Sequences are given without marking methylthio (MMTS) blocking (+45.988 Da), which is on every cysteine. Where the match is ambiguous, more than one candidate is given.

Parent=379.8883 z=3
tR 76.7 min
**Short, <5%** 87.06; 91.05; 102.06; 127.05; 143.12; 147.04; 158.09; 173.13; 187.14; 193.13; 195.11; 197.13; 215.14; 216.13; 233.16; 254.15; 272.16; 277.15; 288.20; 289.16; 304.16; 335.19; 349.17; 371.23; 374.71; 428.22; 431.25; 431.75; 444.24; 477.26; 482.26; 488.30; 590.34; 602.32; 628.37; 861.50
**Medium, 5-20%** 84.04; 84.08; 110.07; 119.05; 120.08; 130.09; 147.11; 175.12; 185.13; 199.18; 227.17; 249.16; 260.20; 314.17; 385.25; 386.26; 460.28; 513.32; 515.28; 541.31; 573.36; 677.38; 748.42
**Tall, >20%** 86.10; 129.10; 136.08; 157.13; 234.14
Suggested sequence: YLLASLKDSK - confident, 99%
Precursor error: -0.9 ppm | Explained intensity: 67% | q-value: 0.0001 | Protein's organism: Saccharomyces cerevisiae | Precursor neutral mass: 1136.643 Da
Assignments:
84.08	imm K-NH3
86.10	imm L/I
129.10	y1-H2O
130.09	y1-NH3
136.08	imm Y
147.11	y1
157.13	int(LA-CO)
185.13	int(LA)
199.18	int(LL-CO)
216.13	y2-H2O
227.17	int(LL)
234.14	y2
249.16	a2
254.15	int(LAS-H2O)
272.16	int(LAS)
277.15	b2
349.17	y3
374.71	y7++
431.25	y8++
444.24	b8-NH3++
477.26	y4
590.34	y5
677.38	y6
748.42	y7
861.50	y8

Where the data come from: The sample analysed here came from Saccharomyces cerevisiae. Sample details: material: whole cell lysate, affinity pulldown eluate; medium: YPD; time: mid-exponential phase. Protein cleavage by trypsin. Acquisition was done on Q Exactive.